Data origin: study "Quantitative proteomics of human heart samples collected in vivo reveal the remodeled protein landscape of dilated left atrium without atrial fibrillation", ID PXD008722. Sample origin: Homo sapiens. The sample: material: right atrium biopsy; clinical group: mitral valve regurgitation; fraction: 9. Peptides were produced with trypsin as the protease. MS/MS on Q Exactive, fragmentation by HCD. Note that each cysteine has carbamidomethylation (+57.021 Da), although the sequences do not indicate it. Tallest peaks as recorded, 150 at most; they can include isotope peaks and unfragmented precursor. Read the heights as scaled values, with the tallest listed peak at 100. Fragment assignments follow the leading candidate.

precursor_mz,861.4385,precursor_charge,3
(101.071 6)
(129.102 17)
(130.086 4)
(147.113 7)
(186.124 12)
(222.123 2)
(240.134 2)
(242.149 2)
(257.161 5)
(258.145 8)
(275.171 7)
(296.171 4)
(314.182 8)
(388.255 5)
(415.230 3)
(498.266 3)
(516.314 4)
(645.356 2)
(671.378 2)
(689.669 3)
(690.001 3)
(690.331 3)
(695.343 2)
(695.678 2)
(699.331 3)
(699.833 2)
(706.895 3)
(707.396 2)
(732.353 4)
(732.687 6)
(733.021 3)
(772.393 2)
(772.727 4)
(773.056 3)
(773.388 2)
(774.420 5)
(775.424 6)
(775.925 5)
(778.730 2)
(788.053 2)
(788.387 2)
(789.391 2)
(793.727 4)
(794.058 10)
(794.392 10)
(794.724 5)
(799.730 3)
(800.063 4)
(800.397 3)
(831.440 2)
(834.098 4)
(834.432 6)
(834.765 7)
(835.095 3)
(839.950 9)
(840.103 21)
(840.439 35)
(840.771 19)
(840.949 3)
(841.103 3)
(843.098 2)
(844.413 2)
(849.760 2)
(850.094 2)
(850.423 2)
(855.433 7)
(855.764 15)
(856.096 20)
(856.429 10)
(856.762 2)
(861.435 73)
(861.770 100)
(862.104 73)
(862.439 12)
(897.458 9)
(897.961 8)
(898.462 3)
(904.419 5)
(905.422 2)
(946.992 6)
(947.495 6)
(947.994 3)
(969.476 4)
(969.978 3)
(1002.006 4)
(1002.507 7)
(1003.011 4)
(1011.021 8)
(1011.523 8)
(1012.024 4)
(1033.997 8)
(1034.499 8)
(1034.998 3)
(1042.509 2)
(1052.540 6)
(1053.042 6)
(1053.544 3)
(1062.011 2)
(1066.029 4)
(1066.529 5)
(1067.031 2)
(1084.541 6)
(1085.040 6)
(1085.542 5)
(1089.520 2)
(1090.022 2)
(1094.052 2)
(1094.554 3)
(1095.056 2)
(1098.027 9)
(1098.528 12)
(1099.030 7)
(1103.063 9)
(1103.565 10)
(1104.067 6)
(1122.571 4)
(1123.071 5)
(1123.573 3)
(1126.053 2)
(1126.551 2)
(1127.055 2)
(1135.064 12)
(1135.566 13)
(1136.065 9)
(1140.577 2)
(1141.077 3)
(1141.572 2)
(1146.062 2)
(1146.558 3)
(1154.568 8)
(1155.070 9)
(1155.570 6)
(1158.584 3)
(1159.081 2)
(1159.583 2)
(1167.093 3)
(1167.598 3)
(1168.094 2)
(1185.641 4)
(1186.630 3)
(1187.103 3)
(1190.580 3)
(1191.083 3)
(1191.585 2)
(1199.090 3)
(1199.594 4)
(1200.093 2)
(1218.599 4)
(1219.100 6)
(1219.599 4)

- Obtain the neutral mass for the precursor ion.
  A neutral mass of 2581.294 Da follows from (m/z − 1.00728) × 3.

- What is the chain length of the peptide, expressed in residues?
  22 amino acid residues.

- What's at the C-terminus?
  K (lysine).

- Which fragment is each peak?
  y(1) at 147.11, y(2) at 275.17, y(3) at 388.26, y(4) at 516.31, y(5) at 645.36, y(10) at 1185.64, y(11)^2 at 671.38, y(12)^2 at 706.90, y(13)^2 at 775.42, y(14)^2 at 839.95, y(15)^2 at 897.46, y(16)^2 at 946.99, y(17)^2 at 1011.02, y(18)^2 at 1084.54, y(19)^2 at 1135.06, y(20)^2 at 1199.09, y(20)^3 at 799.73, b(2) at 186.12, b(3) at 314.18, b(4) at 415.23, b(8) at 904.42, b(12)^2 at 699.33, b(17)^2 at 969.48, b(18)^2 at 1034.00, b(19)^2 at 1098.03, b(20)^2 at 1154.57, b(21)^2 at 1218.60, y(1)-H2O at 129.10, y(1)-NH3 at 130.09, y(2)-H2O at 257.16, y(2)-NH3 at 258.15, y(14)-NH3^2 at 831.44, y(17)-NH3^2 at 1002.51, y(18)-CH4SO^2 at 1052.54, y(19)-CH4SO^2 at 1103.06, y(19)-H2O^2 at 1126.05, y(20)-CH4SO^2 at 1167.09, y(20)-NH3^2 at 1190.58, b(3)-H2O at 296.17, b(5)-CH4SO at 498.27, b(19)-NH3^2 at 1089.52, b(20)-NH3^2 at 1146.06, parent-CH4SO^3 at 840.10, parent-H2O^3 at 855.43, parent-NH3^3 at 855.76, parent^3 at 861.44, internal QL at 242.15, imm Q at 101.07, b(12)^2 isotope at 699.83, y(12)^2 isotope at 707.40, y(13)^2 isotope at 775.93, y(20)^3 isotope at 800.06, y(20)^3 2nd isotope at 800.40, parent-CH4SO^3 isotope at 840.44, parent-CH4SO^3 2nd isotope at 840.77, parent-CH4SO^3 3rd isotope at 841.10, parent-NH3^3 isotope at 856.10, parent-NH3^3 2nd isotope at 856.43, parent-NH3^3 3rd isotope at 856.76, parent^3 isotope at 861.77, parent^3 2nd isotope at 862.10, parent^3 3rd isotope at 862.44, y(15)^2 isotope at 897.96, y(15)^2 2nd isotope at 898.46, b(8) isotope at 905.42, y(16)^2 isotope at 947.50, y(16)^2 2nd isotope at 947.99, b(17)^2 isotope at 969.98, y(17)-NH3^2 isotope at 1003.01, y(17)^2 isotope at 1011.52, y(17)^2 2nd isotope at 1012.02, b(18)^2 isotope at 1034.50, b(18)^2 2nd isotope at 1035.00, y(18)-CH4SO^2 isotope at 1053.04, y(18)-CH4SO^2 2nd isotope at 1053.54, y(18)^2 isotope at 1085.04, y(18)^2 2nd isotope at 1085.54, b(19)-NH3^2 isotope at 1090.02, b(19)^2 isotope at 1098.53, b(19)^2 2nd isotope at 1099.03, y(19)-CH4SO^2 isotope at 1103.57, y(19)-CH4SO^2 2nd isotope at 1104.07, y(19)-H2O^2 isotope at 1126.55, y(19)-H2O^2 2nd isotope at 1127.06, y(19)^2 isotope at 1135.57, y(19)^2 2nd isotope at 1136.07, b(20)-NH3^2 isotope at 1146.56, b(20)^2 isotope at 1155.07, b(20)^2 2nd isotope at 1155.57, y(20)-CH4SO^2 isotope at 1167.60, y(20)-CH4SO^2 2nd isotope at 1168.09, y(20)-NH3^2 isotope at 1191.08, y(20)-NH3^2 2nd isotope at 1191.59, y(20)^2 isotope at 1199.59, y(20)^2 2nd isotope at 1200.09, b(21)^2 isotope at 1219.10, b(21)^2 2nd isotope at 1219.60

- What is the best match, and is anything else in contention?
  GKQTM(+15.99)QVDEHARPQTTLEQLQK
Probability: 99%
Lower-ranked matches: nothing close